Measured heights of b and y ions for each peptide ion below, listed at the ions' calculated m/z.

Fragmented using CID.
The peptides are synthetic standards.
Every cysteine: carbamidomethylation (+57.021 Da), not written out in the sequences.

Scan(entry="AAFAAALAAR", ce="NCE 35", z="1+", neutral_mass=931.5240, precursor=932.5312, peak_list={
    503.2613: (1000, "b6"),
    616.3453: (850, "b7"),
    687.3824: (580, "b8"),
    432.2242: (550, "b5"),
    361.1870: (200, "b4"),
    643.3886: (160, "y7"),
    758.4196: (150, "b9"),
    430.2773: (140, "y4"),
    501.3144: (140, "y5"),
    572.3515: (130, "y6"),
    790.4570: (130, "y8"),
    290.1499: (110, "b3"),
    861.4941: (60, "y9"),
    317.1932: (50, "y3")
})

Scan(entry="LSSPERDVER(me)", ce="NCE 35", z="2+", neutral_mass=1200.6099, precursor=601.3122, peak_list={
    785.3788: (1000, "b7"),
    1013.4898: (870, "b9"),
    417.2456: (860, "y3"),
    344.6905: (350, "y5^2"),
    189.1346: (310, "y1"),
    501.2542: (200, "y8^2"),
    532.2725: (190, "y4"),
    457.7382: (180, "y7^2"),
    688.3737: (140, "y5"),
    884.4472: (110, "b8"),
    670.3519: (90, "b6"),
    514.2507: (80, "b5"),
    544.7702: (80, "y9^2"),
    318.1772: (40, "y2"),
    201.1234: (20, "b2"),
    442.7273: (20, "b8^2"),
    914.4690: (20, "y7"),
    288.1554: (10, "b3"),
    507.2485: (10, "b9^2")
})

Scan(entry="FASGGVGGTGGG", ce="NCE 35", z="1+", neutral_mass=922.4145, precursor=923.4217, peak_list={
    705.3162: (1000, "y10"),
    618.2842: (457, "y9"),
    519.2562: (370, "b6"),
    734.3468: (370, "b9"),
    405.1729: (235, "y6"),
    791.3682: (222, "b10"),
    848.3897: (222, "b11"),
    561.2627: (185, "y8"),
    576.2776: (173, "b7"),
    504.2412: (148, "y7"),
    633.2991: (123, "b8"),
    776.3533: (49, "y11"),
    420.1878: (37, "b5"),
    348.1514: (25, "y5")
})

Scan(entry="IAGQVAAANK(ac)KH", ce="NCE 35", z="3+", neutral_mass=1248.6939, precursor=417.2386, peak_list={
    533.2936: (1000, "y10^2"),
    568.3202: (480, "y4"),
    185.1284: (130, "b2"),
    440.7536: (80, "y8^2"),
    391.2194: (50, "y7^2"),
    355.7008: (20, "y6^2"),
    504.7829: (20, "y9^2"),
    242.1499: (10, "b3"),
    370.2085: (10, "b4")
})

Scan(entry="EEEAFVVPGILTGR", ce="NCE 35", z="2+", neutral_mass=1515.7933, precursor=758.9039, peak_list={
    713.4304: (1000, "y7"),
    812.4988: (460, "y8"),
    804.3774: (430, "b7"),
    705.3090: (270, "b6"),
    911.5673: (260, "y9"),
    1058.6357: (140, "y10"),
    606.2406: (100, "b5"),
    446.2722: (80, "y4"),
    1071.5356: (60, "b10"),
    456.2873: (40, "y9^2"),
    459.1722: (30, "b4"),
    1129.6729: (30, "y11"),
    333.1881: (20, "y3"),
    388.1351: (20, "b3"),
    616.3777: (20, "y6"),
    629.8613: (20, "y12^2"),
    694.3826: (20, "y13^2"),
    259.0925: (10, "b2"),
    559.3562: (10, "y5"),
    901.4302: (10, "b8"),
    1184.6198: (10, "b11"),
    1258.7155: (10, "y12")
})